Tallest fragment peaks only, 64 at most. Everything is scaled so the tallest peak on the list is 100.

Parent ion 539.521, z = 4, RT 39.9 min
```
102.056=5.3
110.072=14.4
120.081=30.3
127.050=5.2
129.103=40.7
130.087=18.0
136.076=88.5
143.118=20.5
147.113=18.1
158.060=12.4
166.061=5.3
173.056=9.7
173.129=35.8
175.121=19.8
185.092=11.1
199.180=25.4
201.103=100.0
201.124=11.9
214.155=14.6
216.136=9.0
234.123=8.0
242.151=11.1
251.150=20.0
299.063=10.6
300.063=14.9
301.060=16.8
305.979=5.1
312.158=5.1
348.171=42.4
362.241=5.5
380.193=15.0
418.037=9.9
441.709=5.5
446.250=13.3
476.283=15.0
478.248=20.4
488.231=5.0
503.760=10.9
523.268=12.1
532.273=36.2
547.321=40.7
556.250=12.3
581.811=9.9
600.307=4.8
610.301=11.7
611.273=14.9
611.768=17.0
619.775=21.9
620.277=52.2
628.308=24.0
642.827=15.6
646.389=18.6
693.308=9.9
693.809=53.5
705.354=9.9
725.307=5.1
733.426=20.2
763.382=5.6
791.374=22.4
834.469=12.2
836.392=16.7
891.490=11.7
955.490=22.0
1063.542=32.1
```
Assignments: 147.113 y1 +K; 362.241 y3 +SK; 476.283 y4 +N; 547.321 y5 +A; 646.389 y6 +V; 216.136 y6+++; 733.426 y7 +S; 834.469 y8 +T; 891.490 y9 +G; 446.250 y9++; 503.760 y10++ +N[Deamidated]; 1063.542 y11 +G; 532.273 y11++; 581.811 y12++ +V; 251.150 b2 +LH; 380.193 b3 +E; 628.308 b5 +TF; 791.374 b6 +Y; 129.103 y1-H2O; 130.087 y1-NH3; 523.268 y11-H2O++; 610.301 b5-H2O; 488.231 b8-H2O++; 763.382 a6; 173.056 internal-GN[Deamidated]; 173.129 internal-TV-CO; 201.124 internal-TV; 102.056 imm E; 110.072 imm H; 120.081 imm F; 136.076 imm Y
Suggested sequence: LHETFYTTVGN[Deamidated]GTSVANSKK - near certain
Molecular formula: C94H147N25O33 | Matched intensity: 50% | Source protein: Glycine reductase complex component B gamma subunit (Selenocysteine) (grdB, Q185M3) | Measured neutral mass: 2154.055 Da | Residues the ladder does not order: L1-H2, T4-F5, S18-K19

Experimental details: The sample was prepared from Clostridioides difficile 630. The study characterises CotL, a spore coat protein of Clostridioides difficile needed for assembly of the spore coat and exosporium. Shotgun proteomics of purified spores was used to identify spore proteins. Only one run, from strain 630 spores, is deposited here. Sample conditions: strain: 630; material: spores; extract: total spore proteins, urea 8 M. The peptides come from proteins digested with trypsin. Instrument: Q Exactive HF; fragmentation: HCD.